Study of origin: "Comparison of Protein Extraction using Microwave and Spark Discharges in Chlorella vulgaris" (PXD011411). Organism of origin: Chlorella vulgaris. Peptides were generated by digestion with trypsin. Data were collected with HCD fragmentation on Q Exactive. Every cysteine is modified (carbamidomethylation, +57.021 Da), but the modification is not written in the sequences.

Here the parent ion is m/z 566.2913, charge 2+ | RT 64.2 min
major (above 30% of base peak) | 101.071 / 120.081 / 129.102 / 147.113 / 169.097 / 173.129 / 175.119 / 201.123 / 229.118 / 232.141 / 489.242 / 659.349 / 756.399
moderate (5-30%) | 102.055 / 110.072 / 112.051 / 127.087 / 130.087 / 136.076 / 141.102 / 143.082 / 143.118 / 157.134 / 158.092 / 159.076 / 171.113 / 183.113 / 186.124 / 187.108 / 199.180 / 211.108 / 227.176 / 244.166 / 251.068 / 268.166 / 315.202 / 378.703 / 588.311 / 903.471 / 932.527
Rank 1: EVFPAVAADGR
Probability: 0.99
Next best: none found
Formula: C50H78N14O16 | Monoisotopic mass: 1130.5720 Da | Mass error: -3.5 ppm | Bonds covered: 7 of 10 | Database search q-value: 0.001 | Protein match: mannose-1-phosphate guanylyltransferase (D9Q98_005514, A0A9D4TM75) | Position in protein: 204-214 | Neutral mass: 1130.568 Da | Residues the ladder does not order: E1-V2, A7-D9
Fragment ions: 102.06 a1 | 120.08 F immonium | 141.10 PA-CO internal | 143.08 AA internal | 143.12 AV-CO internal | 158.09 y1-NH3 | 169.10 PA internal | 171.11 AV internal | 175.12 y1 | 201.12 a2 | 211.11 b2-H2O | 229.12 b2 | 232.14 y2 | 268.17 PAV internal | 378.70 y8^2 | 489.24 y5 | 588.31 y6 | 659.35 y7 | 756.40 y8 | 903.47 y9